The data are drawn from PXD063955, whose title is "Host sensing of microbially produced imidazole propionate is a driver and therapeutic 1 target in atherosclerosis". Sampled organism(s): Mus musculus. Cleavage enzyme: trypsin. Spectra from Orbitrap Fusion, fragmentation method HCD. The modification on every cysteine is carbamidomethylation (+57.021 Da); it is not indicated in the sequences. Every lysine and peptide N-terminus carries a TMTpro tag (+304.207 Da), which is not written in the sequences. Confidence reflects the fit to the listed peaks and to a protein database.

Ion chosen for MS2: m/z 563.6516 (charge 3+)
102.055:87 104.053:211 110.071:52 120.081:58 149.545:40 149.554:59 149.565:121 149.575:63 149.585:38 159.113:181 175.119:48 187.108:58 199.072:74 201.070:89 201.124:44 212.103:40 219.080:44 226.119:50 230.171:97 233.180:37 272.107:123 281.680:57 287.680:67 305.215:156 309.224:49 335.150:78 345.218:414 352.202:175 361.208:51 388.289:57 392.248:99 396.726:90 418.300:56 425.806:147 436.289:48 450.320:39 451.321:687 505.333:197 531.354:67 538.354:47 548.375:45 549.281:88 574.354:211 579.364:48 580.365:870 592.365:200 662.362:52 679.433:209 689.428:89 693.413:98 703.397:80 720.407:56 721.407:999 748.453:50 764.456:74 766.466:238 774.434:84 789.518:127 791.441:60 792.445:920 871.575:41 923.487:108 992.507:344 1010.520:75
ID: SLSEAMSVEK
Match confidence: 0.99
Runners-up: none
Modifications: only the fixed ones | Calculated mass: 1687.9312 Da | Cleavages seen: 9 of 9 | Species: Mus musculus | Observed mass: 1687.933 Da
Annotated peaks: 451.32 y1; 580.37 y2; 679.43 y3; 766.47 y4; 392.25 b1; 505.33 b2; 592.37 b3; 721.41 b4; 792.45 b5; 923.49 b6; 1010.52 b7; 281.68 y2-H2O^2; 748.45 y4-H2O; 574.35 b3-H2O; 703.40 b4-H2O; 774.43 b5-H2O; 992.51 b7-H2O; 693.41 a4; 159.11 int. SV-CO; 187.11 int. SV; 201.07 int. MS-H2O; 201.12 int. LS; 219.08 int. MS; 102.06 imm. E; 104.05 imm. M; 305.22 cleaved tag